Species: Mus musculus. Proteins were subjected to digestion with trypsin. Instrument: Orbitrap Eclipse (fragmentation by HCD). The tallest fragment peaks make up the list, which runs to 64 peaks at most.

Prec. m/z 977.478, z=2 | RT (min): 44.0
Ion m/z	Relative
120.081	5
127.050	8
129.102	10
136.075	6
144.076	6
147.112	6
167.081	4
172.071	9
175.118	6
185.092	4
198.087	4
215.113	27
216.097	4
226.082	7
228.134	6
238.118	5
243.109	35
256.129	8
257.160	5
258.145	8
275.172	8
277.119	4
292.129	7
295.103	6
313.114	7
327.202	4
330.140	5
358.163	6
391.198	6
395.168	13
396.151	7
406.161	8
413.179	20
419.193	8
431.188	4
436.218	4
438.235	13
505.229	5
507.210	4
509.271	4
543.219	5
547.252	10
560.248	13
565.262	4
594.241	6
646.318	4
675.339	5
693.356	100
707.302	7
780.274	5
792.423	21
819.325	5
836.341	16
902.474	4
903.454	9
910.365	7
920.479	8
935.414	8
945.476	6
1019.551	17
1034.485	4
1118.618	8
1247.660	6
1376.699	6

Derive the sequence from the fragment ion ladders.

In neutral form, the 2+ precursor at m/z 977.478 has a mass of 1952.941 Da.

Start at 19.018 (water plus a proton) and follow the y series from the C-terminus:
y1 147.112: +128.094 = K
y2 275.172: +128.060 = Q
y3 438.235: +163.063 = Y
y4 509.271: +71.036 = A
y6 693.356: +184.085 = tentatively P + S, order unknown
y7 792.423: +99.067 = V
y8 920.479: +128.056 = Q
y9 1019.551: +99.072 = V
y10 1118.618: +99.067 = V
y11 1247.660: +129.042 = E
y12 1376.699: +129.039 = E
Delta (MH+ - last y): 577.25 = a gap that this step does not resolve

b series, N-terminal end first, starting from the mass of a proton (1.007):
b1 172.071: +171.064 = N with the terminal +57.02
b2 243.109: +71.038 = A
b3 330.140: +87.031 = S
b4 431.188: +101.048 = T
b6 707.302: +276.114 = tentatively E + F, order unknown
b7 836.341: +129.039 = E
b8 935.414: +99.073 = V
b9 1034.485: +99.071 = V

From b 431.188, y 1376.699 and the neutral mass: 147.07 = F

From these steps alone: (cam)-NASTFEEVVQV<gap 184.085>AYQK.

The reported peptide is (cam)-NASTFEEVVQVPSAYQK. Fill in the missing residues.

184.085 Da is PS, whose residues add up to 184.085.
The peptide's calculated mass is 1952.948 Da.

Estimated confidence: 85%
Assigned peaks: Imm-F (120.081), y1-H2O (129.102), Imm-Y (136.075), a1 (144.076), y1 (147.112), internal PS-H2O (167.081), b1 (172.071), internal PS (185.092), a2 (215.113), b2-NH3 (226.082), internal VQ (228.134), internal PSA-H2O (238.118), b2 (243.109), internal PSA (256.129), y2-H2O (257.160), y2-NH3 (258.145), y2 (275.172), internal FE (277.119), internal YQ (292.129), b3-NH3 (313.114), internal VVQ (327.202), b3 (330.140), internal EEV (358.163), internal FEE (406.161), b4-H2O (413.179), internal PSAY (419.193), b4 (431.188), y3 (438.235), internal FEEV (505.229), internal TFEE (507.210), y4 (509.271), internal PSAYQ (547.252), b5-H2O (560.248), y6-H2O (675.339), y6 (693.356), b6 (707.302), y7 (792.423), b7 (836.341), y8-H2O (902.474), y8-NH3 (903.454), y8 (920.479), b8 (935.414), y9 (1019.551), b9 (1034.485), y10 (1118.618), y11 (1247.660), y12 (1376.699)